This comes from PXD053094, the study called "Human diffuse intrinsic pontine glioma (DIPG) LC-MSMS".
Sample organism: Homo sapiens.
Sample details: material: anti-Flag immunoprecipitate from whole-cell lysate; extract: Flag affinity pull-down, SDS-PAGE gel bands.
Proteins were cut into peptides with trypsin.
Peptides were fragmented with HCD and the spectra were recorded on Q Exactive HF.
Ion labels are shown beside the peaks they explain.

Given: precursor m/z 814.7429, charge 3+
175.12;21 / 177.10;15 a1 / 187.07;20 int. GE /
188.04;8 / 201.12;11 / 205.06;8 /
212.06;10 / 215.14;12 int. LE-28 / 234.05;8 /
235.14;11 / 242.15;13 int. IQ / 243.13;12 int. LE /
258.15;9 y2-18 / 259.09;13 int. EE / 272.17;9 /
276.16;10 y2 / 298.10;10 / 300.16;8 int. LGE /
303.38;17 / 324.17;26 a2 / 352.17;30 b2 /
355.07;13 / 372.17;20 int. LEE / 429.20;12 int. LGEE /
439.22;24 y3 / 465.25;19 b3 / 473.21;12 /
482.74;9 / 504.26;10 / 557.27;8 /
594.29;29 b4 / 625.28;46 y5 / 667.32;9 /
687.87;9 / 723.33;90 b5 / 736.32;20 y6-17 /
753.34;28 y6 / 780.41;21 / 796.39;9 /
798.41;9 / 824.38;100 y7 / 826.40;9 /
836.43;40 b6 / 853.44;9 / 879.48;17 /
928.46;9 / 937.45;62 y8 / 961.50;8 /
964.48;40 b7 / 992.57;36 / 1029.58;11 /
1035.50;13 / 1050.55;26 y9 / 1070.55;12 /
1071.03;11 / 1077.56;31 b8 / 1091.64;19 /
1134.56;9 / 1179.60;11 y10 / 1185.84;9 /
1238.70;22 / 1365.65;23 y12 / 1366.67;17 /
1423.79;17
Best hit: [+57.0215]-FFLEEIQLGEELLAQGEYEK (leaning, 75%)
Precursor neutral mass: 2441.207 Da